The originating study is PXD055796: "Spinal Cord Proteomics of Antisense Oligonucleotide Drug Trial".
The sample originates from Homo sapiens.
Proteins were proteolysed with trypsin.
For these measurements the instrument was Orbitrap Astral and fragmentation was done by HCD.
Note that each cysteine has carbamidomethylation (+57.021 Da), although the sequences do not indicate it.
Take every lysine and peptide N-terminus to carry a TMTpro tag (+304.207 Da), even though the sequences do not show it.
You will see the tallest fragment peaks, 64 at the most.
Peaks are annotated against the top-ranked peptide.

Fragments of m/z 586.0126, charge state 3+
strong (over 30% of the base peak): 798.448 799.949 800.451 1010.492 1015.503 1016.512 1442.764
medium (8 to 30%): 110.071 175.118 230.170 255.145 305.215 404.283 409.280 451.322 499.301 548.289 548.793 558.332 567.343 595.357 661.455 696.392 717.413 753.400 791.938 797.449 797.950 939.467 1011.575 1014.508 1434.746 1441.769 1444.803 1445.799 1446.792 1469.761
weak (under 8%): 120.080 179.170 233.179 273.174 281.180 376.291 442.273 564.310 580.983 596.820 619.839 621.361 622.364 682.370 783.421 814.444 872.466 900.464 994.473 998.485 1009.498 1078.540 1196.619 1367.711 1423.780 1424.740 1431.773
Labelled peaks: y1 at 451.322; y3 at 661.455; y4^2 at 409.280; y7^2 at 595.357; b1 at 404.283; b2 at 567.343; b3 at 696.392; b5 at 939.467; b6^2 at 548.289; b7^2 at 596.820; b6-NH3 at 1078.540; a1 at 376.291; whole tag at 305.215; b6^2 M+1 at 548.793
Assignment: VYEQDRPLK - near certain, 99%
PTMs: only the fixed ones
Elemental formula: C67[13C]14H132N16[15N]4O22
Calculated monoisotopic mass: 1755.0176 Da
Explained intensity: 21%
Cleavages seen: 7 of 8
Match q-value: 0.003
Taxon: Homo sapiens
Specificity: one end was not made by the enzyme
Order not shown by the fragments: Q4-D5